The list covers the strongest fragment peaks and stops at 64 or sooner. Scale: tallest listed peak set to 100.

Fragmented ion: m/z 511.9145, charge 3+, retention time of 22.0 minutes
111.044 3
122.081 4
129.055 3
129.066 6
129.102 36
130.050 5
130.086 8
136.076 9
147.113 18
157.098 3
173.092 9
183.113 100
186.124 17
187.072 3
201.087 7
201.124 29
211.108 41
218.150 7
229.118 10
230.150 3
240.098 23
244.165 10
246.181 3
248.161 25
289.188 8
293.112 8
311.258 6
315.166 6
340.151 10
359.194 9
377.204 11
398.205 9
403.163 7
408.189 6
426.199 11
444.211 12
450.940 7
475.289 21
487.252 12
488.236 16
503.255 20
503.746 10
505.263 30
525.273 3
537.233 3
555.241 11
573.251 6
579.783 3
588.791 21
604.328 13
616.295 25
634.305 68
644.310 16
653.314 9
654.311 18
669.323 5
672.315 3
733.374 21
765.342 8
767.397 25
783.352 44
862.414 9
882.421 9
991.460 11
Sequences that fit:
#1 EVEGKEEVEQETK - confident
Mods: none
Bond coverage: 10 of 12
Source protein: Neurofilament medium polypeptide (NEFM, P07197)
Residues: 805-817
Taxon: Homo sapiens
Observed mass: 1532.722 Da
Residues whose order the peaks leave open: E1-V2, G4-K5
Ions assigned:
129.102  y1-H2O
130.086  y1-NH3
147.113  y1
186.124  int(GK)
187.072  int(EG)
201.124  a2
211.108  b2-H2O
229.118  b2
230.150  y2-H2O
248.161  y2
315.166  int(EGK)
340.151  b3-H2O
359.194  y3-H2O
377.204  y3
444.211  int(EGKE)
487.252  y4-H2O
488.236  y4-NH3
505.263  y4
525.273  b5-H2O
579.783  y10-H2O++
588.791  y10++
616.295  y5-H2O
634.305  y5
644.310  y11-H2O++
653.314  y11++
654.311  b6-H2O
672.315  b6
733.374  y6
783.352  b7-H2O
862.414  y7
882.421  b8-H2O
991.460  y8

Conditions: Sample origin: Homo sapiens. Precursors were fragmented using HCD.